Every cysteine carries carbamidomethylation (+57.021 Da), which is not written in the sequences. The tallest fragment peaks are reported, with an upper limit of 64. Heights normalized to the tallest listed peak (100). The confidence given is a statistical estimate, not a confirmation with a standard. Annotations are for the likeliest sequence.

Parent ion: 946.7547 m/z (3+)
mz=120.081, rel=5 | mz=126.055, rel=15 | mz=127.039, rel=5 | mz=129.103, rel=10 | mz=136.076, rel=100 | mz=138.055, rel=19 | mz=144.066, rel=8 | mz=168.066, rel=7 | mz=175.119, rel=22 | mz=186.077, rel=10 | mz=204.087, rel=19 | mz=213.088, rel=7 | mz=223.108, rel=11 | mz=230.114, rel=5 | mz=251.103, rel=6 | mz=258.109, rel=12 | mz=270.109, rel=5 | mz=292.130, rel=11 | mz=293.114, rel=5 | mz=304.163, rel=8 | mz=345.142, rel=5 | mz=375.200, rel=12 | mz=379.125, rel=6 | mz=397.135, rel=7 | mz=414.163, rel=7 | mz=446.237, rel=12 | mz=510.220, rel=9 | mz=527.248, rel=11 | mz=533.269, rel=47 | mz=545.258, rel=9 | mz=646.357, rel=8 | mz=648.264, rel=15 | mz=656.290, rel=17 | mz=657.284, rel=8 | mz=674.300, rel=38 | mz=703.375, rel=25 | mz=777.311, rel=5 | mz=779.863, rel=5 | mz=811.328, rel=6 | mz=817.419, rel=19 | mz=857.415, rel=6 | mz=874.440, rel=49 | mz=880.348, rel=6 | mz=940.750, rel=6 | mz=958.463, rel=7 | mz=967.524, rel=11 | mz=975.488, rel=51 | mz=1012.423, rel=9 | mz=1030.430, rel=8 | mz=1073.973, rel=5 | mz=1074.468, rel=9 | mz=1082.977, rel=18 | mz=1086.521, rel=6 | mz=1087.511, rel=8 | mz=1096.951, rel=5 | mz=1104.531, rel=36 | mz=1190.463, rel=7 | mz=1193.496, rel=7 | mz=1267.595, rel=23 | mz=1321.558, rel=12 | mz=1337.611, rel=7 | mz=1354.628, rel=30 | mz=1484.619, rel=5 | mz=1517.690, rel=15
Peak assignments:
- 136.076: Y immonium
- 175.119: y1
- 213.088: int. PD
- 223.108: int. SY-CO
- 230.114: a2
- 251.103: int. SY
- 258.109: b2
- 270.109: int. PDG
- 292.130: int. YQ
- 293.114: int. YE
- 304.163: y2
- 345.142: b3
- 375.200: y3
- 414.163: b4-H2O
- 446.237: y4
- 527.248: b5-H2O
- 533.269: y5
- 545.258: b5
- 646.357: y6
- 648.264: int. PDGSYQ
- 656.290: b6-H2O
- 674.300: b6
- 703.375: y7
- 817.419: y8
- 857.415: y9-NH3
- 874.440: y9
- 940.750: precursor-H2O+++
- 958.463: y10-NH3
- 975.488: y10
- 1012.423: b10-H2O
- 1030.430: b10
- 1073.973: y20-H2O++
- 1074.468: y20-NH3++
- 1082.977: y20++
- 1086.521: y11-H2O
- 1087.511: y11-NH3
- 1104.531: y11
- 1193.496: b11
- 1267.595: y12
- 1321.558: b12
- 1337.611: y13-NH3
- 1354.628: y13
- 1484.619: b13
- 1517.690: y14
Candidate sequences:
1. QESSIEPDGSYQYSYETGNGISAAER (confidence 99%)
Modified residues: none
Elemental formula: C119H176N32O49
Precursor mass error: +5.6 ppm
Matched intensity: 81%
Bonds covered: 20 of 25
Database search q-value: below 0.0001
Protein match: Putative cuticle protein (BmorCPR43, C0H6N5)
Protein positions: 30-55
Protein's organism: Bombyx mori
Residues whose order the peaks leave open: Q1-E2, S4-I5, P7-S10

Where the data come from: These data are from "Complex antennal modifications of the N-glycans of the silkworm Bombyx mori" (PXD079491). Species: Bombyx mori. Experimental condition: extract: HILIC glycopeptide enrichment, trypsin in-solution digest. Protein digestion was performed with trypsin. Mass spectrometer Q Exactive HF, fragmentation HCD.